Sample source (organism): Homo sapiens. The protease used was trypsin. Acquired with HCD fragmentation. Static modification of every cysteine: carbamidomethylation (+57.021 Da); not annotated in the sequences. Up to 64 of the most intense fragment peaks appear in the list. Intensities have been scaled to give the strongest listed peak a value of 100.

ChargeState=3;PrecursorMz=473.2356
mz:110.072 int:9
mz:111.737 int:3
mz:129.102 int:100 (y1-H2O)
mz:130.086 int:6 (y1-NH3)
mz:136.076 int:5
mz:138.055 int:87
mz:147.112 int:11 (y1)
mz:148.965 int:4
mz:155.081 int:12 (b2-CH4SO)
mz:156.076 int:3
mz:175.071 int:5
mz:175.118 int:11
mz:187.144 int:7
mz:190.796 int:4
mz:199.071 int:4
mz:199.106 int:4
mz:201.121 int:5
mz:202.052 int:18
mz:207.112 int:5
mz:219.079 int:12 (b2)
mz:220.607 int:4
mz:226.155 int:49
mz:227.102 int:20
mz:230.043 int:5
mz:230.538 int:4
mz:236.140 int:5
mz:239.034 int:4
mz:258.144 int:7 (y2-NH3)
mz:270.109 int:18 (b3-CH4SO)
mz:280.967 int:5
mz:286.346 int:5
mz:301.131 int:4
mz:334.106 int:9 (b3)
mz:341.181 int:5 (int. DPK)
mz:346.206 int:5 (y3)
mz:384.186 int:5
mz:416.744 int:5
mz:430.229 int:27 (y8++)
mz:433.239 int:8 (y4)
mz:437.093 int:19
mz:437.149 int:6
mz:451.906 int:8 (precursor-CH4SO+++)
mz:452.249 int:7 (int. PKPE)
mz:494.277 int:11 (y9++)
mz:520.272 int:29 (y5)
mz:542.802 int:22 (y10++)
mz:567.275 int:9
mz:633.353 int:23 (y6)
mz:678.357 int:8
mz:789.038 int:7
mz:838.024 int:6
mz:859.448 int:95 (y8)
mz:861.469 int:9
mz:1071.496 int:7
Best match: AM[Oxidation]DPKPELSSAQK - 99%
Mods: oxidation on M2 | Elemental formula: C59H100N16O22S | Precursor error: -4.9 ppm | Explained intensity: 54% | Cleavages seen: 9 of 12 | Precursor neutral mass: 1416.685 Da